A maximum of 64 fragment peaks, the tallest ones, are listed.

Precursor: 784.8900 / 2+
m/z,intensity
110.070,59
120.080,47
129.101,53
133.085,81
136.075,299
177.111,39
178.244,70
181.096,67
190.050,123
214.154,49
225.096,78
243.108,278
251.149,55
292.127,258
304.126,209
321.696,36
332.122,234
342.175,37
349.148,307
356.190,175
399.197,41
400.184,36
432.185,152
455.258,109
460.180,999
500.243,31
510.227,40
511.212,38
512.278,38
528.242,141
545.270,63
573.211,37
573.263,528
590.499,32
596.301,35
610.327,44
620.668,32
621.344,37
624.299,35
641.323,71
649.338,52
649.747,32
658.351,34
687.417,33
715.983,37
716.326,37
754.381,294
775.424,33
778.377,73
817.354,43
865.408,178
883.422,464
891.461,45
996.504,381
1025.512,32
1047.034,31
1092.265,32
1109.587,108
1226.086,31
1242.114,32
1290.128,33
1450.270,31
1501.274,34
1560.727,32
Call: (pyro)-QGYQLIEGNQVLHS [99%]
Modifications: cyclisation to pyroglutamate on the N-terminus | Precursor error: +1.5 ppm | Share of listed intensity explained: 74% | Cleavages seen: 8 of 13 | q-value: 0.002 | Source protein: Complement C1r subcomponent (C1R, P00736) | Protein positions: 340-353 | Protein's organism: Homo sapiens | Residues whose order the peaks leave open: Q1-Y3, G8-Q10, H13-S14
Interpreted peaks:
- immonium H, 110.07
- immonium Y, 136.08
- y2-H2O, 225.10
- y2, 243.11
- internal LH, 251.15
- internal YQ, 292.13
- a3, 304.13
- b3, 332.12
- internal NQV, 342.18
- internal GYQ, 349.15
- y3, 356.19
- internal GNQV, 399.20
- a4, 432.19
- y4, 455.26
- b4, 460.18
- a5, 545.27
- b5, 573.26
- y11-H2O²⁺, 610.33
- y7, 754.38
- y8-H2O, 865.41
- y8, 883.42
- y9, 996.50
- y10, 1109.59

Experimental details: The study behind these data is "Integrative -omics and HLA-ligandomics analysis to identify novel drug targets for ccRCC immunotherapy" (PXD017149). Sample organism: Homo sapiens. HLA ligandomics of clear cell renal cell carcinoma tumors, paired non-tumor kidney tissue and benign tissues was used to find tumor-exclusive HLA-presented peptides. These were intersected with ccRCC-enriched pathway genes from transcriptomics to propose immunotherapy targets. Sample conditions: material: tumor tissue; clinical group: clear cell renal cell carcinoma; extract: HLA class II peptides (Tü39 and L243 immunoprecipitation). These peptides were analyzed without prior protease digestion. How were the spectra acquired? On LTQ Orbitrap, using HCD.